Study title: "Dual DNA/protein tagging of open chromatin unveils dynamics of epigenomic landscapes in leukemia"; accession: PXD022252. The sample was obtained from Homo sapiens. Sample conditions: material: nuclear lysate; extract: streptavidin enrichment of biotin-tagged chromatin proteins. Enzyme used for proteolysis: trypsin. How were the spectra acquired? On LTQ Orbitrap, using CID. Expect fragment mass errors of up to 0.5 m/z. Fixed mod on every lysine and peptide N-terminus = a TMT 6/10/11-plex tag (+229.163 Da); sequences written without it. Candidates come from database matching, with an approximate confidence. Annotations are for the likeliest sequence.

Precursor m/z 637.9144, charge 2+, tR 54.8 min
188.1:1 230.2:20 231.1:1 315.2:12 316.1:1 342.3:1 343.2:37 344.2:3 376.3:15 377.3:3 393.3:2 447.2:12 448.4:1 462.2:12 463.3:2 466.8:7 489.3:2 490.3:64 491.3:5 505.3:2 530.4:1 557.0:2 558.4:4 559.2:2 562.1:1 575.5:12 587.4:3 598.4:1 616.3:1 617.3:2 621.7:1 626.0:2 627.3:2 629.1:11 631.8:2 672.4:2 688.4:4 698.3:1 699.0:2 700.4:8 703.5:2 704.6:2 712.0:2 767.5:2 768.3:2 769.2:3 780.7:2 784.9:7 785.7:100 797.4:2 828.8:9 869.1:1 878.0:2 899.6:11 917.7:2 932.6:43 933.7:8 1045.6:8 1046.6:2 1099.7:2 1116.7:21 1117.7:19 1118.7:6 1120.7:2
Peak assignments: 376.3 -> y1 | 447.2 -> y2 | 575.5 -> y3 | 688.4 -> y4 | 785.7 -> y5 | 932.6 -> y6 | 466.8 -> y6^2 | 343.2 -> b1 | 490.3 -> b2 | 587.4 -> b3 | 700.4 -> b4 | 828.8 -> b5 | 899.6 -> b6 | 558.4 -> y3-NH3 | 315.2 -> a1 | 462.2 -> a2 | 672.4 -> a4 | 629.1 -> precursor-H2O^2 | 377.3 -> y1 isotope | 491.3 -> b2 isotope | 559.2 -> y3-NH3 isotope | 933.7 -> y6 isotope
Matches:
1. LFPIQAK, 0.99
Chemical formula: C56[13C]8H105N11[15N]2O13
Calculated monoisotopic mass: 1273.8164 Da
Error: -1.7 ppm
Explained intensity: 73%
Protein: Nucleolar RNA helicase 2 (DDX21, Q9NR30)
Cleavage: one end was not made by the enzyme
Residues whose order the peaks leave open: none